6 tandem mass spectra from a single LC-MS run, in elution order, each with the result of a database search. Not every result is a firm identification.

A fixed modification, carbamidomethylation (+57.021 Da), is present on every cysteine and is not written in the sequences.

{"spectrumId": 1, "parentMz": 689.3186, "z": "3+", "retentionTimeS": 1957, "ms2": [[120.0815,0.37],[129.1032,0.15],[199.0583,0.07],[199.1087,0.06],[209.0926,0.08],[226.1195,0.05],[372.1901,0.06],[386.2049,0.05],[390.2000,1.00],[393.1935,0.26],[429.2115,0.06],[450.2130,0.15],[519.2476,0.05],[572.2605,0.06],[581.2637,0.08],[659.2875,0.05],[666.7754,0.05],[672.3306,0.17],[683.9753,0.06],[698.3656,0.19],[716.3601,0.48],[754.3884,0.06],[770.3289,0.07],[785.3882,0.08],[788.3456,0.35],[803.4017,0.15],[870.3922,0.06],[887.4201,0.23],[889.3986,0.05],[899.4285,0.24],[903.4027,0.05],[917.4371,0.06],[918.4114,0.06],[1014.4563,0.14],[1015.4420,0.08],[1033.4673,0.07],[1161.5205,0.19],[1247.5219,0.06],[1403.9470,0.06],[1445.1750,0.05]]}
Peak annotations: 716.3601: y6, 917.4371: y8 +NS, 429.2115: b4, 788.3456: b7 +TEE, 887.4201: b8 +V, 129.1032: y1-H2O, 386.2049: y3-H2O, 785.3882: y7-H2O, 393.1935: y7-H2O(2+), 899.4285: y8-H2O, 450.2130: y8-H2O(2+), 1014.4563: y9-H2O, 1015.4420: y9-NH3, 1161.5205: y10-H2O, 581.2637: y10-H2O(2+), 903.4027: y16-H2O(2+), 226.1195: b2-NH3, 770.3289: b7-H2O, 870.3922: b8-NH3, 1033.4673: precursor(2+), 199.1087: int PT, 120.0815: Imm-F
Interpretation: NKADTEEVFN(deam)NSPTNQEK, 75%; NKADTEEVFNN(deam)SPTNQEK, 10%; another sequence or form, 15%

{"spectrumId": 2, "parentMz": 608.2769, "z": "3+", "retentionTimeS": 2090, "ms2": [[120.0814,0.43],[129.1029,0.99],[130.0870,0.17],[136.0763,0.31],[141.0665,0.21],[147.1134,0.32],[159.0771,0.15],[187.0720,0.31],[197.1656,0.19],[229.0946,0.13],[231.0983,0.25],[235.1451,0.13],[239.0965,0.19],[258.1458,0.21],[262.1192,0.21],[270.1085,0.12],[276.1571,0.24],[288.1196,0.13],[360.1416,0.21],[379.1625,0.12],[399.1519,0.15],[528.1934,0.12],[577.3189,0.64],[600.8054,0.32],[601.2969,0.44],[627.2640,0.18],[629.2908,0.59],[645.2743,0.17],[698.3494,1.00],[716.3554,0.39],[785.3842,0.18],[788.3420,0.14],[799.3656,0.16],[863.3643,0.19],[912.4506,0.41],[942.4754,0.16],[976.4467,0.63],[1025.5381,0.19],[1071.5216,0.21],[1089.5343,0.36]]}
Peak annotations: 147.1134: y1 +K, 276.1571: y2 +E, 716.3554: y6, 187.0720: b2 +AD, 288.1196: b3 +T, 645.2743: b6 +EEV, 129.1029: y1-H2O, 130.0870: y1-NH3, 258.1458: y2-H2O, 601.2969: y5-H2O, 698.3494: y6-H2O, 785.3842: y7-H2O, 270.1085: b3-H2O, 399.1519: b4-H2O, 528.1934: b5-H2O, 627.2640: b6-H2O, 159.0771: a2, 229.0946: int NN, 231.0983: int TE, 262.1192: int FN, 360.1416: int TEE, 120.0814: Imm-F
Interpretation: ADTEEVFNNSPTNQEK, 90%

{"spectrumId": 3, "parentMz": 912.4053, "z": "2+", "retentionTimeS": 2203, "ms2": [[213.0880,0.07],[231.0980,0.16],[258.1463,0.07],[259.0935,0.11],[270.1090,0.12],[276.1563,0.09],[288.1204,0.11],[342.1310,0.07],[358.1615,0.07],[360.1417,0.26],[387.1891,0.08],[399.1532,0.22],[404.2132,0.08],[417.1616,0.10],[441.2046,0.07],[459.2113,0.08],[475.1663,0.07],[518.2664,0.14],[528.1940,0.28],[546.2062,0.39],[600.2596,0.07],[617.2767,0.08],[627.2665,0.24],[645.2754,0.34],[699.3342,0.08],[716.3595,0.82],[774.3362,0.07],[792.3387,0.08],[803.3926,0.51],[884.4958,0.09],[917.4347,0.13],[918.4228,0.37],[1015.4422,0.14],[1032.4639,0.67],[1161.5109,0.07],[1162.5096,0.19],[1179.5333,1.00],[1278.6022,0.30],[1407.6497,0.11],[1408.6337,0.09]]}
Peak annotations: 276.1563: y2 +EK, 404.2132: y3 +Q, 716.3595: y6 +PTN, 803.3926: y7 +S, 918.4228: y8 +N(deam), 1032.4639: y9 +N, 1179.5333: y10 +F, 1278.6022: y11 +V, 1407.6497: y12 +E, 288.1204: b3 +ADT, 417.1616: b4 +E, 546.2062: b5 +E, 645.2754: b6 +V, 792.3387: b7 +F, 258.1463: y2-H2O, 387.1891: y3-NH3, 699.3342: y6-NH3, 1015.4422: y9-NH3, 1162.5096: y10-NH3, 270.1090: b3-H2O, 399.1532: b4-H2O, 528.1940: b5-H2O, 627.2665: b6-H2O, 774.3362: b7-H2O, 617.2767: a6, 213.0880: int TE-H2O, 231.0980: int TE, 259.0935: int EE, 342.1310: int TEE-H2O, 358.1615: int EEV, 360.1417: int TEE, 459.2113: int TEEV, 475.1663: int DTEE
Interpretation: ADTEEVFNN(deam)SPTNQEK, 60%; ADTEEVFN(deam)NSPTNQEK, 35%

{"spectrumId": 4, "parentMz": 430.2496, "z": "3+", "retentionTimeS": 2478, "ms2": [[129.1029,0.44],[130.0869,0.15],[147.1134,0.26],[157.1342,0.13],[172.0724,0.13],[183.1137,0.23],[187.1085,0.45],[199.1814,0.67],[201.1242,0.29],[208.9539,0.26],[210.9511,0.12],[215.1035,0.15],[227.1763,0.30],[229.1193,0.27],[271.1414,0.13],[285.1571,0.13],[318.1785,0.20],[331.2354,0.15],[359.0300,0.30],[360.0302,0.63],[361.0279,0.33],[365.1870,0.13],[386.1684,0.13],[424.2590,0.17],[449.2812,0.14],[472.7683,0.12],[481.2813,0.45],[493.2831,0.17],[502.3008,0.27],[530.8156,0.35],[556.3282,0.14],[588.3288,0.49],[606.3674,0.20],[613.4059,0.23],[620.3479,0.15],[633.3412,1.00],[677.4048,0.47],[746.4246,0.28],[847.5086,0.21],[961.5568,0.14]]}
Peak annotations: 147.1134: y1 +K, 365.1870: y3 +M(ox)A, 493.2831: y4 +K, 606.3674: y5 +L, 677.4048: y6 +A, 847.5086: y8 +GL, 424.2590: y8(2+), 961.5568: y9 +N, 481.2813: y9(2+), 530.8156: y10(2+) +V, 588.3288: y11(2+) +D, 229.1193: b2 +LD, 129.1029: y1-H2O, 130.0869: y1-NH3, 613.4059: y6-CH4SO, 449.2812: y9-CH4SO(2+), 472.7683: y9-NH3(2+), 556.3282: y11-CH4SO(2+), 201.1242: a2, 271.1414: int VNG, 285.1571: int NGL, 386.1684: int DVNG
Interpretation: LDVNGLALKM(ox)AK, 99%

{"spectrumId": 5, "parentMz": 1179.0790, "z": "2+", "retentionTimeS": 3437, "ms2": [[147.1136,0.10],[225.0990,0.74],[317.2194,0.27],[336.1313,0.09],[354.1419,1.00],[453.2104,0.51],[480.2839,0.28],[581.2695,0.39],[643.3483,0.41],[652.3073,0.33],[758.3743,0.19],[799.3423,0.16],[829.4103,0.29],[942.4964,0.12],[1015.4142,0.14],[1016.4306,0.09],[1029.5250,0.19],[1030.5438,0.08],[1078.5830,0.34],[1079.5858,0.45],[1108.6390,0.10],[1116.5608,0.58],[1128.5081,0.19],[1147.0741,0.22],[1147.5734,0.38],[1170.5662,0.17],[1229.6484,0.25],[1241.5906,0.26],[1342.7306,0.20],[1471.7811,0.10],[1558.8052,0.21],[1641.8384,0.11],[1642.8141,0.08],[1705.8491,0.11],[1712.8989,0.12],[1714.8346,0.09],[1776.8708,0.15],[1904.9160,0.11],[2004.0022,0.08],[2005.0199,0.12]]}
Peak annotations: 147.1136: y1 +K, 317.2194: y3 +GI, 480.2839: y4 +Y, 643.3483: y5 +Y, 758.3743: y6 +D, 829.4103: y7 +A, 942.4964: y8 +I, 1029.5250: y9 +S, 1116.5608: y10 +S, 1229.6484: y11 +I, 1342.7306: y12 +L, 1471.7811: y13 +E, 1558.8052: y14 +S, 1705.8491: y15 +M(ox), 1776.8708: y16 +A, 2004.0022: y18 +VQ, 225.0990: b2 +SH, 354.1419: b3 +E, 453.2104: b4 +V, 581.2695: b5 +Q, 652.3073: b6 +A, 799.3423: b7 +M(ox), 1015.4142: b9 +SE, 1128.5081: b10 +L, 1241.5906: b11 +I, 1641.8384: y15-CH4SO, 336.1313: b3-H2O, 1147.0741: precursor-CH4SO(2+), 1170.5662: precursor-NH3(2+), 1147.5734: precursor-CH4SO(2+) M+1, 2005.0199: y18 M+1
Interpretation: SHEVQAM(ox)SELISSIADYYGIK, 99%

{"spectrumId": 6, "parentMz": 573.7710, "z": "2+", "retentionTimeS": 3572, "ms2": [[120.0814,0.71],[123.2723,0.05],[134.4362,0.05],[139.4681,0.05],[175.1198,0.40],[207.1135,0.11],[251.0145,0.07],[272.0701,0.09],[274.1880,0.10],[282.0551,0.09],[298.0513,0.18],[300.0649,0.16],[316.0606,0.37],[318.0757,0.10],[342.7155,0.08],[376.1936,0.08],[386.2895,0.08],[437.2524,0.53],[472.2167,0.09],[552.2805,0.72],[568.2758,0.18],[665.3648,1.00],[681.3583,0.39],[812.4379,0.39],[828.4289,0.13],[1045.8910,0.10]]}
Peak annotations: 175.1198: y1 +R, 274.1880: y2 +V, 437.2524: y3 +Y, 552.2805: y4 +D, 665.3648: y5 +L, 812.4379: y6 +F, 120.0814: Imm-F
Interpretation: CSSFLDYVR, 99%

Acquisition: Organism: Homo sapiens. Protease used: trypsin. Fragmentation mode: HCD.